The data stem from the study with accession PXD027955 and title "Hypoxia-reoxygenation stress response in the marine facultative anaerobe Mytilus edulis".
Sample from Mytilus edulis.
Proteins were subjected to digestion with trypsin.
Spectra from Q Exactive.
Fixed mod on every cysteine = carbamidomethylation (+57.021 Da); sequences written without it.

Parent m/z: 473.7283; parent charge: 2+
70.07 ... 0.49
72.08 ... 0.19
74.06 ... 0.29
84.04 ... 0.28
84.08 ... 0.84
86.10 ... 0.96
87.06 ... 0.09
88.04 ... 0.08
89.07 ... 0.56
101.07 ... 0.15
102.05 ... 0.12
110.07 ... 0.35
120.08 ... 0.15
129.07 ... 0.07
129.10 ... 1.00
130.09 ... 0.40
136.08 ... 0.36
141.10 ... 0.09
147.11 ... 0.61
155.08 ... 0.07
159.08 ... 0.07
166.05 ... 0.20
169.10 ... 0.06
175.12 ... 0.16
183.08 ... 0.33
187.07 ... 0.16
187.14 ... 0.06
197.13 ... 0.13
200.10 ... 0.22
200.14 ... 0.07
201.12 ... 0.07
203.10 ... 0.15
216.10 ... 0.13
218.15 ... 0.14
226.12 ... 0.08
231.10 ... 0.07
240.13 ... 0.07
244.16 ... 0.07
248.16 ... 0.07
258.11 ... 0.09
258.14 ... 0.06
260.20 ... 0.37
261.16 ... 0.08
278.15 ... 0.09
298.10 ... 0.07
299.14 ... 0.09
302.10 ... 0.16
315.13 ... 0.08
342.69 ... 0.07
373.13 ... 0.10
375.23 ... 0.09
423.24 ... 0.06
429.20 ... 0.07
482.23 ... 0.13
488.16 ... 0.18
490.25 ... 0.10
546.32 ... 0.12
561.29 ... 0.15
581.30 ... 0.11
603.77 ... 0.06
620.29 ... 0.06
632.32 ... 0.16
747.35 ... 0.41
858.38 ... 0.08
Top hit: AQDAADDIK (near certain)
Molecular formula: C38H63N11O17; Calculated monoisotopic mass: 945.4403 Da; Explained intensity: 54%; Source protein: RDH12 (MEDL_23964, A0A8S3RU06); Location: 89-97; Protein's organism: Mytilus edulis; Order not shown by the fragments: A1-Q2
Assigned peaks:
mz,ion
147.11,y1
260.20,y2
375.23,y3
490.25,y4
561.29,y5
632.32,y6
747.35,y7
200.10,b2
315.13,b3
129.10,y1-H2O
130.09,y1-NH3
858.38,y8-NH3
429.20,y8-H2O++
183.08,b2-NH3
298.10,b3-NH3
258.11,int(DAA)
302.10,int(ADD)
373.13,int(DAAD)
84.04,imm(Q-NH3)
84.08,imm(K-NH3)
86.10,imm(L/I)
88.04,imm(D)
101.07,imm(Q)